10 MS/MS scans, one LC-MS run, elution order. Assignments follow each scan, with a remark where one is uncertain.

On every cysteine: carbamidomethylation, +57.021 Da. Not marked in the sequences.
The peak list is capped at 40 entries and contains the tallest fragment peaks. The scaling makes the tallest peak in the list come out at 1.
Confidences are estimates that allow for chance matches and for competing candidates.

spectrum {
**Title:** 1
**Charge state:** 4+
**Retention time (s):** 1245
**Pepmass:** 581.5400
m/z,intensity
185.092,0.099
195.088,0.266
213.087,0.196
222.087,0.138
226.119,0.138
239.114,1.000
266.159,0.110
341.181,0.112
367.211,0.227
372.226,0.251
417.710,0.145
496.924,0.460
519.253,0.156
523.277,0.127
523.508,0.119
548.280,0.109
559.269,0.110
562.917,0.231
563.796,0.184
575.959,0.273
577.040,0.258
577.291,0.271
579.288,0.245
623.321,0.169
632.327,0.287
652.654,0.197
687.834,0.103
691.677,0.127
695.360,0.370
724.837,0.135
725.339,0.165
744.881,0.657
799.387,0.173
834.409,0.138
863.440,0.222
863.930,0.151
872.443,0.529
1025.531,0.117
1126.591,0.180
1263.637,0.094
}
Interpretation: THKPDPGTPQHTSSRPPEPQK with an M+1 precursor
Confidence: fairly confident
Formula: C99H156N32O33
Theoretical neutral mass: 2321.1513 Da
Taxon: Homo sapiens
Peak identities: 185.09 PD-CO internal | 213.09 PD internal | 226.12 b(6)+++ | 239.11 b(2) | 266.16 HK internal | 341.18 KPD internal | 367.21 b(3) | 372.23 y(3) | 417.71 b(8)++ | 496.92 y(13)+++ | 563.80 y(10)++ | 577.04 precursor-NH3++++ | 577.29 precursor-NH3++++ M+1 | 579.29 b(5) | 623.32 y(11)-H2O++ | 632.33 y(11)++ | 652.65 y(18)+++ | 687.83 y(12)-NH3++ | 744.88 y(13)++ | 834.41 b(8) | 863.44 y(16)-H2O++ | 863.93 y(16)-NH3++ | 872.44 y(16)++ | 1025.53 y(9) | 1126.59 y(10) | 1263.64 y(11)

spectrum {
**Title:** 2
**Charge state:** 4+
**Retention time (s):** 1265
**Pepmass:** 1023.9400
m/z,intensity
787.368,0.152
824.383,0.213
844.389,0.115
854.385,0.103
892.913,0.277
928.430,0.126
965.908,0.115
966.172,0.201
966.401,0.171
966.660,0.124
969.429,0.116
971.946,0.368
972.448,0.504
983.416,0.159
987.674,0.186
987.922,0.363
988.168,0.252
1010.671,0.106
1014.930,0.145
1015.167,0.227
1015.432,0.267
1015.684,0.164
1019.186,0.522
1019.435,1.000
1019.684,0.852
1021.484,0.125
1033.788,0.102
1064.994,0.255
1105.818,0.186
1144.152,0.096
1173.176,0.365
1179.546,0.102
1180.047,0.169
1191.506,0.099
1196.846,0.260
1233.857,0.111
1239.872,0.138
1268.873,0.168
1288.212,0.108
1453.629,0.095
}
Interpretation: GSSGSQASDSEGHSEESDTQSVSAHGQAGPHQQSHQESTR with an M+1 precursor
Confidence: leaning
Alternative assignments: GSSGSQASDSEGHSEESDTQ(+0.98)SVSAHGQAGPHQQSHQESTR (doubtful)
Taxon: Homo sapiens
Peak identities (top candidate): 824.38 y(15)++ | 844.39 y(7) | 892.91 y(16)++ | 928.43 y(17)++ | 965.91 y(37)++++ | 971.95 y(18)++ | 972.45 y(8) | 987.67 y(38)++++ | 987.92 y(38)++++ M+1 | 988.17 y(38)++++ M+2 | 1019.19 precursor-H2O++++ | 1019.44 precursor-NH3++++ | 1019.68 precursor-NH3++++ M+1 | 1021.48 y(19)++ | 1033.79 y(29)+++ | 1064.99 y(20)++ | 1105.82 y(31)+++ | 1144.15 y(32)+++ | 1173.18 y(33)+++ | 1179.55 y(22)++ | 1180.05 y(22)++ M+1 | 1196.85 y(34)+++

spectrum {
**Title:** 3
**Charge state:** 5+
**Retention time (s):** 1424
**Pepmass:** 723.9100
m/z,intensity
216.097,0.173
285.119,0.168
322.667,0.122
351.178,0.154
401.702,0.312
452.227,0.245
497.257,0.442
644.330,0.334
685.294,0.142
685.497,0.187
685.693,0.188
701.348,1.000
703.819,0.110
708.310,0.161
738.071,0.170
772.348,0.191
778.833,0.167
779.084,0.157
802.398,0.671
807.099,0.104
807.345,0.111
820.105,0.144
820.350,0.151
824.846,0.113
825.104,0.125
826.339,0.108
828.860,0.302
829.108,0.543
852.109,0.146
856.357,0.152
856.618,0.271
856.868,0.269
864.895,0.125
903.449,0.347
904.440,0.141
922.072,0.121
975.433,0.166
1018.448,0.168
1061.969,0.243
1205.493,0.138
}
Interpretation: SSQSNYGQHGSGSSQSSGYGQHGSSSGQTTGFGQHR with an M+1 precursor
Confidence: tentative
Alternative assignments: SSQSN(+0.98)YGQHGSGSSQSSGYGQHGSSSGQTTGFGQHR (doubtful); SSQSNYGQ(+0.98)HGSGSSQSSGYGQHGSSSGQTTGFGQHR (doubtful); SSQSNYGQHGSGSSQ(+0.98)SSGYGQHGSSSGQTTGFGQHR (doubtful)
Taxon: Homo sapiens
Peak identities (top candidate): 216.10 SQ internal | 285.12 b(3)-H2O | 322.67 y(5)++ | 351.18 y(6)++ | 401.70 y(7)++ | 452.23 y(8)++ | 497.26 y(4) | 644.33 y(5) | 701.35 y(6) | 703.82 y(14)++ | 708.31 y(21)+++ | 772.35 y(15)++ | 802.40 y(7) | 824.85 b(17)-H2O++ | 864.90 y(17)++ | 903.45 y(8) | 1018.45 y(20)++ | 1061.97 y(21)++

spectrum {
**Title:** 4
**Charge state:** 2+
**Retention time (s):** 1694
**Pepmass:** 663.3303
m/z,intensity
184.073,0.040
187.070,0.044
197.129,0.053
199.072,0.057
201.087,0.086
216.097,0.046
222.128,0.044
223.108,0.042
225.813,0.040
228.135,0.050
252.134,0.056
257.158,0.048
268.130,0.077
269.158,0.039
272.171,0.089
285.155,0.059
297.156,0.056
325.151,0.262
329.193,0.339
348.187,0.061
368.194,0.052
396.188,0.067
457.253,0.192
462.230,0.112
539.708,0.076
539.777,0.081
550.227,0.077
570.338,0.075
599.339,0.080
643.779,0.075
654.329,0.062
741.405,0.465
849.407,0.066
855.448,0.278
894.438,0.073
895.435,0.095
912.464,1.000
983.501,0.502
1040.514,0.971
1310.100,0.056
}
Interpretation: GN(+0.98)LGAGNGNLQGPR
Confidence: fairly confident
Alternative assignments: GNLGAGNGNLQGPR with an M+1 precursor (doubtful)
A deamidated peptide is hard to tell from a heavier isotope of the unmodified one.
Formula: C53H88N20O20
Theoretical neutral mass: 1324.6484 Da
Taxon: Homo sapiens
Peak identities (top candidate): 228.14 NL internal | 268.13 b(3)-H2O | 272.17 y(2) | 285.16 GNL internal | 325.15 b(4)-H2O | 329.19 y(3) | 396.19 b(5)-H2O | 457.25 y(4) | 570.34 y(5) | 654.33 precursor-H2O++ | 741.41 y(7) | 855.45 y(8) | 895.44 y(9)-NH3 | 912.46 y(9) | 983.50 y(10) | 1040.51 y(11)

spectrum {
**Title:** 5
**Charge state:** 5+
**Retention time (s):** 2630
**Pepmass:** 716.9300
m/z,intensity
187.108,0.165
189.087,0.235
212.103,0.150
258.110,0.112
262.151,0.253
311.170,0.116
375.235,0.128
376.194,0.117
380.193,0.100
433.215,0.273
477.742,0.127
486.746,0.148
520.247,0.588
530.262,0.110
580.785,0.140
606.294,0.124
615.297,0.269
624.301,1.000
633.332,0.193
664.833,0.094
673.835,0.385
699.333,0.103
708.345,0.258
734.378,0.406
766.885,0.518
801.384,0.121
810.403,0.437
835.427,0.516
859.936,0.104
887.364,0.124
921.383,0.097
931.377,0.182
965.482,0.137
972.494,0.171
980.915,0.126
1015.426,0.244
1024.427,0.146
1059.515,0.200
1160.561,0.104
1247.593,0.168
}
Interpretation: TLLEGEESRMSGECAPNVSVSVSTSHTTISGGGSR with an M+1 precursor
Confidence: leaning
Alternative assignments: TLLEGEESRMSGECAPN(+0.98)VSVSVSTSHTTISGGGSR (doubtful)
A deamidated peptide is hard to tell from a heavier isotope of the unmodified one.
Taxon: Homo sapiens
Peak identities (top candidate): 187.11 VS internal | 189.09 ST internal | 212.10 PN internal | 262.15 y(2) | 311.17 PNV internal | 376.19 y(4) | 433.22 y(5) | 477.74 y(10)-H2O++ | 486.75 y(10)++ | 520.25 y(6) | 530.26 y(11)++ | 580.79 y(12)++ | 615.30 y(13)-H2O++ | 624.30 y(13)++ | 633.33 y(7) | 664.83 y(14)-H2O++ | 673.84 y(14)++ | 708.35 y(15)-H2O++ | 734.38 y(8) | 766.89 y(16)++ | 810.40 y(17)++ | 835.43 y(9) | 859.94 y(18)++ | 965.48 y(20)++ | 1059.52 y(11) | 1160.56 y(12) | 1247.59 y(13)

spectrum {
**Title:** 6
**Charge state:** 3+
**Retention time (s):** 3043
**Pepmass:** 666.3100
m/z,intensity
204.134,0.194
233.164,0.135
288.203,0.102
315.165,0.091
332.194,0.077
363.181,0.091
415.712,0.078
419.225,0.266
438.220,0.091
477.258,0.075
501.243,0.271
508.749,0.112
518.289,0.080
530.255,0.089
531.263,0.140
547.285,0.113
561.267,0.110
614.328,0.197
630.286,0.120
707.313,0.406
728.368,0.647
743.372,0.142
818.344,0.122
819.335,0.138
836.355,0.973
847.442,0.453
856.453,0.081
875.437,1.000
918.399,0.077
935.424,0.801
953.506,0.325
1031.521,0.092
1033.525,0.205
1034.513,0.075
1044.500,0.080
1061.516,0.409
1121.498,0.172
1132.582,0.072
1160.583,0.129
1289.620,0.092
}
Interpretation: SRQEINFWVECQSQGK with an M+1 precursor
Confidence: fairly confident
Formula: C85H130N26O28S
Theoretical neutral mass: 1994.9269 Da
Taxon: Homo sapiens
Peak identities: 204.13 y(2) | 315.17 y(3)-NH3 | 332.19 y(3) | 419.23 y(4) | 438.22 b(7)++ | 501.24 b(4) | 530.26 y(5)-NH3 | 531.26 b(8)++ | 547.29 y(5) | 614.33 b(5) | 707.31 y(6) | 728.37 b(6) | 818.34 y(7)-H2O | 819.34 y(7)-NH3 | 836.36 y(7) | 847.44 a(7) | 875.44 b(7) | 918.40 y(8)-NH3 | 935.42 y(8) | 1033.53 a(8) | 1044.50 b(8)-NH3 | 1061.52 b(8) | 1121.50 y(9) | 1132.58 a(9) | 1160.58 b(9) | 1289.62 b(10)

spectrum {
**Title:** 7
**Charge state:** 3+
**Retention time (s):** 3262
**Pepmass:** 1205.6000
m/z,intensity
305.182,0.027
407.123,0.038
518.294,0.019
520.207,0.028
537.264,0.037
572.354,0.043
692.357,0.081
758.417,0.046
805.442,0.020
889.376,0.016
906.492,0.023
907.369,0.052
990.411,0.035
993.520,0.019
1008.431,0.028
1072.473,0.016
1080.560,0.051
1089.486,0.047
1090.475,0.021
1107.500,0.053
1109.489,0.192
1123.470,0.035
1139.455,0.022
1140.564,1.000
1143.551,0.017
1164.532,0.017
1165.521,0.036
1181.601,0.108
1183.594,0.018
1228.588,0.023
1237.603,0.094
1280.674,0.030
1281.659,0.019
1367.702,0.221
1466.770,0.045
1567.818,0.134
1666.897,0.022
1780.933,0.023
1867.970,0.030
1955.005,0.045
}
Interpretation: (+42.01)-KLLEGEECRMSGDLSSNVTVSVTSSTISSNVASK
Confidence: fairly confident
Formula: C147H252N42O59S2
Theoretical neutral mass: 3613.7451 Da
Taxon: Homo sapiens
Peak identities: 305.18 y(3) | 518.29 y(5) | 692.36 y(7) | 805.44 y(8) | 906.49 y(9) | 993.52 y(10) | 1080.56 y(11) | 1181.60 y(12) | 1280.67 y(13) | 1367.70 y(14) | 1466.77 y(15) | 1567.82 y(16) | 1666.90 y(17) | 1780.93 y(18) | 1867.97 y(19) | 1955.01 y(20)

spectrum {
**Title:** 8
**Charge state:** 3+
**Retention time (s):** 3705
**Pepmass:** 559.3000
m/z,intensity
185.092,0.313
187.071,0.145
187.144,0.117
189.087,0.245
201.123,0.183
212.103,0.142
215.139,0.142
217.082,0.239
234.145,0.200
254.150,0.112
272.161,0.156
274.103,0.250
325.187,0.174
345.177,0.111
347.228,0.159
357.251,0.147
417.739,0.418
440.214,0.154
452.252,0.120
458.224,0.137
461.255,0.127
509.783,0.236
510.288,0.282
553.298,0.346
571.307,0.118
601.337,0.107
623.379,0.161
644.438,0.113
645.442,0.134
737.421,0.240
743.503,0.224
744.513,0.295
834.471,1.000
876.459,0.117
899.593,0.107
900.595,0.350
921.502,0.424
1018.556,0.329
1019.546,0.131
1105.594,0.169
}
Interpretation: ADLTGISPSPNLYLSK
Confidence: confident
Formula: C75H122N18O25
Theoretical neutral mass: 1674.8829 Da
Taxon: Homo sapiens
Peak identities: 185.09 SP internal | 187.07 b(2) | 187.14 LT-CO internal | 201.12 IS internal | 212.10 PN internal | 215.14 LT internal | 234.15 y(2) | 272.16 a(3) | 325.19 PNL internal | 347.23 y(3) | 417.74 y(7)++ | 440.21 b(5)-H2O | 452.25 y(8)-H2O++ | 458.22 b(5) | 461.26 y(8)++ | 509.78 y(9)++ | 510.29 y(4) | 553.30 y(10)++ | 571.31 b(6) | 601.34 PNLYL internal | 623.38 y(5) | 737.42 y(6) | 834.47 y(7) | 921.50 y(8) | 1018.56 y(9) | 1105.59 y(10)

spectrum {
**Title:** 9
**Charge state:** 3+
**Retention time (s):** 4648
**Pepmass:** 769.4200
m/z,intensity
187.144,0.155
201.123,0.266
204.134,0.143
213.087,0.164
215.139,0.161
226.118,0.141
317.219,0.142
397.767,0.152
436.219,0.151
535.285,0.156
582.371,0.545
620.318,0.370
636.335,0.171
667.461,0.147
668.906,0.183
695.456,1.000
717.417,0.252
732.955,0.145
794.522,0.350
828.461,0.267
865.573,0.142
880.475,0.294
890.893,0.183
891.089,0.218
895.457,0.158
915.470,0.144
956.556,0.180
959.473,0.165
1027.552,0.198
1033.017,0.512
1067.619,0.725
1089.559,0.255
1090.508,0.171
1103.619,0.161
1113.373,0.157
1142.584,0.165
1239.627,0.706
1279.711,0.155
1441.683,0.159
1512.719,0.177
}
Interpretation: RLIAQIVASDPDFYSEAILGK
Confidence: confident
Formula: C105H168N26O32
Theoretical neutral mass: 2305.2318 Da
Taxon: Homo sapiens
Peak identities: 204.13 y(2) | 213.09 DP internal | 317.22 y(3) | 397.77 b(7)++ | 582.37 b(5) | 620.32 y(11)++ | 667.46 a(6) | 695.46 b(6) | 717.42 y(7) | 794.52 b(7) | 865.57 b(8) | 880.48 y(8) | 1027.55 y(9) | 1067.62 b(10) | 1142.58 y(10) | 1239.63 y(11) | 1279.71 b(12) | 1441.68 y(13) | 1512.72 y(14)

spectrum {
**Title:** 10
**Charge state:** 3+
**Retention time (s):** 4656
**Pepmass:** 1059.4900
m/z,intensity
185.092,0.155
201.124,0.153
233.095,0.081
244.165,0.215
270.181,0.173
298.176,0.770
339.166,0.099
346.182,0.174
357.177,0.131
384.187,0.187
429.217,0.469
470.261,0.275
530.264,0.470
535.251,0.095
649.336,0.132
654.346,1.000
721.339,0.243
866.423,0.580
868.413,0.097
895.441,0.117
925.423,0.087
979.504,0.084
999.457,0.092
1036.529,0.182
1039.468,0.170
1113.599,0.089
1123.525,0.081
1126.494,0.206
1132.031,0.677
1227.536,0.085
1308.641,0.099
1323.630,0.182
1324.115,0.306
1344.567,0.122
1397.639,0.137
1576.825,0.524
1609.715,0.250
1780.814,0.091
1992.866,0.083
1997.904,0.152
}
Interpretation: (+43.01)-AALMTPGTGAPPAPGDFSGEGSQGLPDPSPEPK
Confidence: fairly confident
Formula: C137H210N36O49S
Theoretical neutral mass: 3175.4768 Da
Taxon: Homo sapiens
Peak identities: 244.17 y(2) | 346.18 LMT internal | 357.18 TPGT internal | 384.19 PGTGA internal | 470.26 y(4) | 535.25 PPAPGD internal | 654.35 y(6) | 866.42 y(8) | 979.50 y(9) | 999.46 y(20)++ | 1036.53 y(10) | 1123.53 y(23)-NH3++ | 1132.03 y(23)++ | 1308.64 y(13) | 1323.63 y(28)++ | 1997.90 y(20)

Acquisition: Sample from Homo sapiens. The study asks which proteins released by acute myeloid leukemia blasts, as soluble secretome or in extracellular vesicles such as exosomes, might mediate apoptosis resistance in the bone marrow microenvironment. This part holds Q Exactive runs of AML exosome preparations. Experimental condition: material: exosomes (extracellular vesicles) from AML blasts; clinical group: acute myeloid leukemia; method: LC-MS/MS, Q Exactive. For digestion, trypsin was used. The method of fragmentation was HCD.